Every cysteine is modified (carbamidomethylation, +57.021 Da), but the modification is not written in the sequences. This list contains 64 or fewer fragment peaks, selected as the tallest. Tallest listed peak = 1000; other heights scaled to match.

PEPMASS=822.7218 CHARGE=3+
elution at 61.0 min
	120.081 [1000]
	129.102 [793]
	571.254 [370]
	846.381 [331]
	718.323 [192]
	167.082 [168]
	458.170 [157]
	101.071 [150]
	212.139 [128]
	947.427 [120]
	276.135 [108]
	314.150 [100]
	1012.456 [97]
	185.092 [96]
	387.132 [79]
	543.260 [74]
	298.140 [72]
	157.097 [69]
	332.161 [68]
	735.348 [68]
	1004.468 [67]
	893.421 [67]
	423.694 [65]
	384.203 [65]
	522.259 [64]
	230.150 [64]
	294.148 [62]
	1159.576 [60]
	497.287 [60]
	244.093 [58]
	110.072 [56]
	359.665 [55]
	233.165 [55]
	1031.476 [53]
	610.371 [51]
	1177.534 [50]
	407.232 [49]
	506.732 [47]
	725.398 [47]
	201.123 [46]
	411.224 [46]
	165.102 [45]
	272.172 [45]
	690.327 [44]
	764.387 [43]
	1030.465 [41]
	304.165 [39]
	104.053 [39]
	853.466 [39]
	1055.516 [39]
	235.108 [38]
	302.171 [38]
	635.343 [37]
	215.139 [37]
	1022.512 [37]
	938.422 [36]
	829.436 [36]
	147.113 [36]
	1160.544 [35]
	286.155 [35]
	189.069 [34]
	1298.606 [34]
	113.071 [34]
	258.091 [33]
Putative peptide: FVHLLDQSDQDFQEELDLM[Oxidation]K
ID confidence: 99%
Formula: C108H164N26O38S; Monoisotopic mass: 2465.1421 Da; Error: +0.6 ppm; Matched intensity: 45%; Cleavages seen: 13 of 19; From protein: Ras GTPase-activating-like protein IQGAP1 (Iqgap1, Q9JKF1); Protein positions: 872-891; Organism: Mus musculus
Annotated peaks:
147.113	y_1
294.148	y_2
407.232	y_3
522.259	y_4
635.343	y_5
764.387	y_6
893.421	y_7
384.203	b_3
497.287	b_4
610.371	b_5
725.398	b_6
1055.516	b_9
1298.606	b_11
1030.465	b_17++
129.102	y_1-H2O
230.150	y_2-CH4SO
1004.468	y_8-NH3
101.071	Q immonium
104.053	M immonium
110.072	H immonium
120.081	F immonium

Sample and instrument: In terms of species, the sample is from Mus musculus. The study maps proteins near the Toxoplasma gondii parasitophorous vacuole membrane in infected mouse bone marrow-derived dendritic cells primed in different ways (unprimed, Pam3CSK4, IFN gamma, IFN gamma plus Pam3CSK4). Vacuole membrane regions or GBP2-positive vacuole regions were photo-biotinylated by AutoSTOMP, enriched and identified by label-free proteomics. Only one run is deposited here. Conditions of this sample: strain: T. gondii ME49 expressing GFP and luciferase; material: bone marrow-derived dendritic cells; treatment: Toxoplasma gondii infection; time: 2 h post-infection. Proteins were subjected to digestion with trypsin. Tandem mass spectra were obtained on Q Exactive HF by means of HCD fragmentation.